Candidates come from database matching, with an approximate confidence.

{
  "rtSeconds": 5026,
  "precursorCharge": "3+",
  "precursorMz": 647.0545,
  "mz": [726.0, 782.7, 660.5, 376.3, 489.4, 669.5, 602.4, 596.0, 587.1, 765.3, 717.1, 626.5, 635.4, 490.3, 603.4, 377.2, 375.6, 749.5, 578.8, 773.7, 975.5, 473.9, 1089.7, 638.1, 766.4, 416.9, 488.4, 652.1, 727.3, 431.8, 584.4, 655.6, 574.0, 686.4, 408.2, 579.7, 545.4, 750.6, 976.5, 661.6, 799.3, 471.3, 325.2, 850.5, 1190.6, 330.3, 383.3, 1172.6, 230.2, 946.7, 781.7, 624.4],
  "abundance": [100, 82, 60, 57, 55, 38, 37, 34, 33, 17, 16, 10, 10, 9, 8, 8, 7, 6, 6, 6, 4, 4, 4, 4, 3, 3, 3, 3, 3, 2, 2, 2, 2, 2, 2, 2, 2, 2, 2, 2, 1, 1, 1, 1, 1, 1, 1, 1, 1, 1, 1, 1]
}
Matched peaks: y1 +K[+229.1629] = 376.3, y2 +L = 489.4, y3 +L = 602.4, y4 +F = 749.5, b4 = 765.3, b6 +PL = 975.5, b6^2 = 488.4, b7 +N = 1089.7, b8 +T = 1190.6, b8^2 = 596.0, b9^2 +F = 669.5, b11^2 +LL = 782.7, y3-H2O = 584.4, y6-H2O^2 = 473.9, y8-H2O^2 = 578.8, b8-H2O^2 = 587.1, b9-H2O^2 = 660.5, y9-H2O^2 or b3-NH3 = 635.4, b10-H2O^2 or y10-H2O^2 = 717.1, y10^2 or b10^2 = 726.0, y1+i = 377.2, y2+i = 490.3, y3+i = 603.4, y4+i = 750.6, b4+i = 766.4, b6+i = 976.5
Peptide candidates:
- [+229.1629]-VC[+57.0215]YLPLNTFLLK[+229.1629] (high, 99%)
Elemental formula: C87[13C]8H153N17[15N]2O21S
Precursor mass error: -0.1 ppm
Explained intensity: 90%
Backbone bonds with an ion: 7 of 11
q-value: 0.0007
Source protein: FERM, ARHGEF and pleckstrin domain-containing protein 2 (FARP2, O94887)
Position in protein: 669-680
Species: Homo sapiens
Residues whose order the peaks leave open: V1-L4, P5-L6

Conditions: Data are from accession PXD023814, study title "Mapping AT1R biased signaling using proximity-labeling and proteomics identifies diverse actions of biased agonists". Species sampled: Homo sapiens. Sample conditions: material: cells (streptavidin-enriched proximity-labeled proteins); genotype: doxycycline-inducible AT1R-APEX overexpression; extract: biotin-streptavidin enrichment; method: TMT multiplexed labeling, Orbitrap. Protein cleavage by trypsin. Fragmented by CID. Fragments were measured at unit resolution, so match them within 0.5 m/z.